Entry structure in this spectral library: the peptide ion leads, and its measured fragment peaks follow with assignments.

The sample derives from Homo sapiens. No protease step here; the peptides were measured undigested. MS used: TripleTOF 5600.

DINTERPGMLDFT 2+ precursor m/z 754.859
120.081/582 (Imm-F)
201.123/999 (a2)
201.135/206
229.120/360 (b2)
235.103/147
235.111/179
267.127/230
267.135/183 (y2)
267.145/212
364.155/164 (y3-H2O)
444.216/127 (b4)
514.224/126
514.238/278 (int(PGMLD))
525.209/153
670.349/136
729.340/231
729.351/253 (b6)
729.363/434
729.381/146
745.868/175 (parent-H2O^2+)
780.356/195 (y7)
780.370/269
780.388/200
799.400/150
900.423/177
936.442/144
936.468/144 (y8)
936.477/180
936.491/230
996.465/202 (b9-H2O)
996.487/232
1014.433/190
1014.461/626 (b9)
1014.477/503
1014.486/289
1014.510/160
1065.502/187 (y9)
1099.544/126
1099.558/151 (a10)
1127.515/133
1127.531/196
1127.543/152
1127.554/152 (b10)
1127.567/235
1127.583/209
1127.609/133
1166.535/135 (y10)
1166.574/128
1166.586/154
1224.578/191 (b11-H2O)
1242.540/203
1242.553/510
1242.566/510
1242.578/785 (b11)
1242.590/680
1242.601/563
1242.620/883
1242.650/131
1262.602/120 (y11-H2O)
1280.586/139
1280.598/298 (y11)
1280.610/231
1280.627/271
1490.693/133
How sure: 99%

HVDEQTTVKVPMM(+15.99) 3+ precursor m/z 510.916
110.073/228 (Imm-H)
120.079/215
166.053/358 (y1)
209.139/312 (a2)
237.131/340 (b2)
257.201/281
268.144/194
330.151/339 (y3-CH4SO)
352.146/212
382.196/211
394.145/999 (y3)
397.185/292 (b7-H2O^2+)
453.240/416 (y8-NH3^2+)
462.215/224
493.223/487 (y4)
495.316/180
498.229/902
498.896/241
504.911/669 (parent-H2O^3+)
505.235/231 (parent-NH3^3+)
508.749/181
526.256/246
529.327/235
547.251/183
560.778/253 (b10-NH3^2+)
581.291/246 (y10-H2O^2+)
609.275/558 (b5)
618.288/249
621.309/311 (y5)
632.335/266
640.369/250
666.292/252
669.339/252
672.336/184
683.342/569 (b12^2+)
692.296/317 (b6-H2O)
693.334/437
710.291/255 (b6)
716.386/191
720.379/702 (y6)
771.388/184
811.351/450 (b7)
821.398/262 (y7)
821.462/459
846.396/212
859.534/199
892.420/375 (b8-H2O)
903.436/334
910.432/335 (b8)
922.457/202 (y8)
961.447/407
981.521/205
1021.104/275
1137.566/354 (b10)
1276.964/219
1282.860/220
1444.774/228
1530.813/773
1564.640/234
1585.722/313
1654.733/238
1904.918/251
1992.978/255
3115.967/200
How sure: 98%

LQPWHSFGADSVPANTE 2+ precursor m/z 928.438
215.116/80
242.155/107 (b2)
283.143/284 (int(PAN))
296.165/82
328.117/111
345.147/133 (y3-H2O)
346.127/63 (y3-NH3)
384.190/170 (int(PANT))
421.197/201 (int(PWH))
431.200/115
449.193/116
461.181/120
497.288/89
513.236/89 (y5-H2O)
514.220/297 (y5-NH3)
517.175/89
531.243/999 (y5)
547.242/90
615.246/92
634.340/62
666.291/63 (y13^2+)
677.328/63
704.278/63
719.339/96
725.383/64
783.363/260
877.456/99
880.396/134
891.372/67
898.382/203
903.395/101 (y9)
910.408/68
921.423/102
967.386/69
970.450/69
985.421/104
995.480/70
1024.484/105 (b9)
1050.500/71
1066.486/178
1084.486/250
1139.552/109 (b10)
1184.512/74
1197.024/74
1208.542/222 (b11-H2O)
1214.666/74
1226.553/186 (b11)
1234.529/75
1253.499/63
1263.596/113
1273.615/64
1297.653/152
1307.626/761 (b12-H2O)
1323.639/78
1325.620/918 (b12)
1326.590/66
1348.633/77
1366.688/116
1374.523/77
1440.646/79
1493.739/160 (b14)
1507.752/73
1702.210/81
2321.992/87
How sure: 99%

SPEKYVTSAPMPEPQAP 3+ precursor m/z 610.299
226.115/999
226.122/608
229.102/600
231.126/475
231.144/817
297.149/238
297.154/238 (y3-H2O)
297.159/722
412.221/282 (y4)
452.212/178 (int(PEPQ))
452.222/178
454.208/178
455.207/529
473.235/188 (b9-H2O^2+)
481.234/182
523.237/218
523.261/299 (y5-H2O)
523.267/444
525.257/187
563.259/203
585.278/195
587.270/207 (b5-H2O)
605.273/198 (b5)
638.316/225 (y6)
638.328/225
668.349/207
675.347/208
680.317/380
704.350/466 (b6)
751.327/472
751.350/387 (y7-H2O)
751.366/232
803.417/225
830.460/229
839.421/231
857.405/405 (b16^2+)
857.419/238
866.380/205
866.399/352 (y8)
866.447/235
892.440/472 (b8)
903.405/266
909.370/322
918.432/242
945.505/244 (b9-H2O)
963.455/683
963.472/334
963.481/245 (b9)
963.494/579
963.512/914
963.527/245
1191.558/344 (b11)
1191.592/258
1191.612/353
1311.125/266
1325.621/181
1367.662/399
1368.723/329
1417.677/453 (b13)
1609.857/378
1623.779/179
1642.794/476 (b15)
1827.812/254
3124.514/241
How sure: 99%

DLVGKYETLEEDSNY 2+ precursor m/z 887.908
136.077/937 (Imm-Y)
201.126/999 (a2)
227.070/255
229.121/849 (b2)
254.113/392
257.179/288
302.107/411
328.187/298 (b3)
362.138/372
369.102/243
379.142/303
421.179/353
425.205/363
431.198/312
461.154/254 (int(EEDS))
473.199/250
477.232/512
479.192/406
481.173/319 (y4-NH3)
483.203/242
490.182/254
527.215/335
555.251/263
560.240/259
577.300/332
588.238/358
591.260/334
595.230/355
597.210/268
599.314/268
617.258/270
622.280/271
664.284/413
674.369/277
676.374/277 (b6)
692.340/348
731.236/283
741.399/284
743.332/355
788.326/322
791.417/362
805.401/874 (b7)
821.422/293
898.383/302
906.457/529 (b8)
934.398/257
950.467/308
960.363/259
1019.553/394 (b9)
1065.479/320
1096.542/243
1148.567/659 (b10)
1152.481/247
1159.609/248
1185.474/250
1199.619/335
1249.508/511
1251.568/256
1267.539/343
1367.704/265
1392.657/357 (b12)
1429.590/321 (y12-H2O)
1461.631/273 (b13-H2O)
1805.825/403
How sure: 99%

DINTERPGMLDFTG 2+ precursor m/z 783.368
110.074/53
120.081/89 (Imm-F)
184.095/55
229.102/75
235.106/113
249.119/86
286.123/77 (int(PGM))
316.141/58
343.175/98
364.155/73 (int(DFT))
401.237/163
411.219/61
444.200/82 (b4)
459.224/62
495.294/63
514.231/63 (int(PGMLD))
552.280/56 (y5)
593.308/57
607.262/93
613.297/58 (b11-NH3^2+)
632.260/59
655.309/60
670.363/67
695.338/67 (b12^2+)
701.350/68 (a6)
729.353/228 (b6)
745.847/114 (b13^2+)
759.361/65
774.366/116 (parent-H2O^2+)
798.352/100
828.379/76
837.397/71 (y8)
899.466/199
900.450/56
918.470/73
937.410/98
974.442/74
980.412/74
993.499/75 (y9)
997.468/100 (b9-NH3)
1011.558/100
1014.472/611 (b9)
1099.549/154 (a10)
1103.539/82
1122.526/181 (y10)
1127.547/233 (b10)
1142.536/85
1170.611/79
1205.589/53 (y11-H2O)
1216.510/80
1223.574/214 (y11)
1225.555/107 (b11-NH3)
1234.581/54
1242.580/999 (b11)
1262.548/54
1276.620/54
1293.596/55
1319.648/137 (y12-H2O)
1337.634/249 (y12)
1361.679/56
1389.669/196 (b12)
1472.681/115 (b13-H2O)
1725.759/92
2119.024/63
How sure: 99%